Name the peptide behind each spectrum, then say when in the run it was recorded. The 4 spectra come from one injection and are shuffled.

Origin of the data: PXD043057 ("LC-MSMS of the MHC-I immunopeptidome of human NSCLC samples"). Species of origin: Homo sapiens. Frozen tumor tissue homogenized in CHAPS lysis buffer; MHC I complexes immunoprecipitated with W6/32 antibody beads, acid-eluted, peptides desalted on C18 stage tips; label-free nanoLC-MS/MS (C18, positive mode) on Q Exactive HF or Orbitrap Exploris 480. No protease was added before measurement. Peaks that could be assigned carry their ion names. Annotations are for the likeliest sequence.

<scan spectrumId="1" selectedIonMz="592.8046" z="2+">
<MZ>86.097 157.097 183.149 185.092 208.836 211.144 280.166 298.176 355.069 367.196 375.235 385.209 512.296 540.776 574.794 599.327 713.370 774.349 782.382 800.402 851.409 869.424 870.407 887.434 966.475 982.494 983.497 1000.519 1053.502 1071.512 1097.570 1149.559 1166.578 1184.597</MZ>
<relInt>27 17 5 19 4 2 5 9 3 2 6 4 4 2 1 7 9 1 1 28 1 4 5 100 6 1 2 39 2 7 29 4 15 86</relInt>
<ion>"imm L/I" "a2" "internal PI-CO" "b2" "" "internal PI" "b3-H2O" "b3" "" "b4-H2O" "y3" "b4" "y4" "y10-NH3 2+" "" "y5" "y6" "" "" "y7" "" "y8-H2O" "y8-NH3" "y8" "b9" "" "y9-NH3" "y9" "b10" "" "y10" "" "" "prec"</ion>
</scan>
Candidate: SPISSNSHRSL - very high
RT (min): 29.3

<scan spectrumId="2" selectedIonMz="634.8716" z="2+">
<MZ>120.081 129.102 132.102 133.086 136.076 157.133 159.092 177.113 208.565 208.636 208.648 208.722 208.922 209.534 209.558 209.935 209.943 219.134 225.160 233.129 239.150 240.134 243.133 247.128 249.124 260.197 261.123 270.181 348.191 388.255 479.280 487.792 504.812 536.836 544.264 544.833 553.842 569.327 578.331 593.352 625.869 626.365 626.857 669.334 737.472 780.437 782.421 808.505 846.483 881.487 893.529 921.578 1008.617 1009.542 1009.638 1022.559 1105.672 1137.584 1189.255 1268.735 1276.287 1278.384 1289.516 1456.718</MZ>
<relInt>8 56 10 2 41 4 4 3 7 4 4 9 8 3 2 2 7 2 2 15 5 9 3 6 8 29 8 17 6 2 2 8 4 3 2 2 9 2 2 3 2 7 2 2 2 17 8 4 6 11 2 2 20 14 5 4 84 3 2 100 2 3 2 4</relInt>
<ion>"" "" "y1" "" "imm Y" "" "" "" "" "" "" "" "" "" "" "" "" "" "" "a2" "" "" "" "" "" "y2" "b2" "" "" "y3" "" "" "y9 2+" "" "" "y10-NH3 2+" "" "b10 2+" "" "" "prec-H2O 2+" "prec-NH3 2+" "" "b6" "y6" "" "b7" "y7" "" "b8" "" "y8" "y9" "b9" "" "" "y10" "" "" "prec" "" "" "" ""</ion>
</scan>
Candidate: YPSIAHLVQKL - very high
RT (min): 90.1

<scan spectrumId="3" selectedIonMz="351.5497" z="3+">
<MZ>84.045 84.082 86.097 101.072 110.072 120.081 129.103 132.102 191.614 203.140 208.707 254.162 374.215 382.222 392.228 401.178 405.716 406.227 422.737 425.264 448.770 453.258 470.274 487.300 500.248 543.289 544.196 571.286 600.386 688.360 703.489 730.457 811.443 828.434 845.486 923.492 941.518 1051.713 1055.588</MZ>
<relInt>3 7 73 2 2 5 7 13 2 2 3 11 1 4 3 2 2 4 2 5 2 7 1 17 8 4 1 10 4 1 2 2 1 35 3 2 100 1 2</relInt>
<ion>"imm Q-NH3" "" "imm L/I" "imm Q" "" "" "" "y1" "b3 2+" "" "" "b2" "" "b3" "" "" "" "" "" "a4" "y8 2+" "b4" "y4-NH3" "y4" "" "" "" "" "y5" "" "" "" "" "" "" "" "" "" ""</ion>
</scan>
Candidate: RPQALARQL - very high
RT (min): 38.2

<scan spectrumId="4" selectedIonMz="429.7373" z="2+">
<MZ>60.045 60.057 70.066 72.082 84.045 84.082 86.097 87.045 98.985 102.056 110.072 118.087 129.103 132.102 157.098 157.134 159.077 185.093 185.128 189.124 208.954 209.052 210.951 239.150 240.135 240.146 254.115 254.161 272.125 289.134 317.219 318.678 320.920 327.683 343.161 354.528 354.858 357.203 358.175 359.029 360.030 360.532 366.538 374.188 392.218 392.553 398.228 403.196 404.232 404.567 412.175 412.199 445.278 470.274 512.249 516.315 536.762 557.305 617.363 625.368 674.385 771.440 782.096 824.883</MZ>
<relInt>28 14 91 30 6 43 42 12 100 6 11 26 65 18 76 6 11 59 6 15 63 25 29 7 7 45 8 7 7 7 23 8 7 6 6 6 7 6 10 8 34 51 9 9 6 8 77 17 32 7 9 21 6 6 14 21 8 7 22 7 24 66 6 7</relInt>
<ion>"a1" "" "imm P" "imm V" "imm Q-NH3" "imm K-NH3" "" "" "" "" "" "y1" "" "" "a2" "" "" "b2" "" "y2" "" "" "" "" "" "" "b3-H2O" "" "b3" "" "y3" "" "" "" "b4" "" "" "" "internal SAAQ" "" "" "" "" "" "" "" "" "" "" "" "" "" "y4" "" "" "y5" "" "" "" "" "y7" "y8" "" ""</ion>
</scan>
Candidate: SPSAAQKAV - very high
RT (min): 16.8